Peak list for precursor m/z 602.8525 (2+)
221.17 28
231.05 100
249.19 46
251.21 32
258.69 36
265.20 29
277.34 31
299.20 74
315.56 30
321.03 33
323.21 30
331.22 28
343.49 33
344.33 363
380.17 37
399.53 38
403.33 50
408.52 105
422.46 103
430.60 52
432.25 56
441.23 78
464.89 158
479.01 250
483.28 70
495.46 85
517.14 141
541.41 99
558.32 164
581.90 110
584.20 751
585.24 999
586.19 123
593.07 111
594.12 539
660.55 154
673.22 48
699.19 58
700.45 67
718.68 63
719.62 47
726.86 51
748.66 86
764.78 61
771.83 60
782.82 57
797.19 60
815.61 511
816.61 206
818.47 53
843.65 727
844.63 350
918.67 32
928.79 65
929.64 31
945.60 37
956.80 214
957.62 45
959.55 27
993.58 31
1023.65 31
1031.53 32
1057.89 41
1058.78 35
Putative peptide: FTLPPFLT(fo)LK
Confidence: weak
Other possibilities: (fo)-FTLPPFLTLK - very weak
Positional isomers that this scan does not fully resolve.
Annotation, assuming the first: 221.17 is a2; 231.05 is b2-18; 249.19 is b2; 344.33 is b3-18; 422.46 is y7(2+); 441.23 is b4-18; 479.01 is y8(2+); 594.12 is p-18(2+); 843.65 is y7; 844.63 is y7 iso1; 945.60 is b8; 956.80 is y8; 957.62 is y8 iso1

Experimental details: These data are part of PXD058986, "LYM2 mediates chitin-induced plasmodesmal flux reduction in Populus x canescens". Sample species: Populus tremula x Populus alba. The enzyme used for digestion was trypsin. Mass spectrometer used: LTQ Orbitrap Velos. Low-resolution MS/MS; allow 0.5 m/z on fragment masses.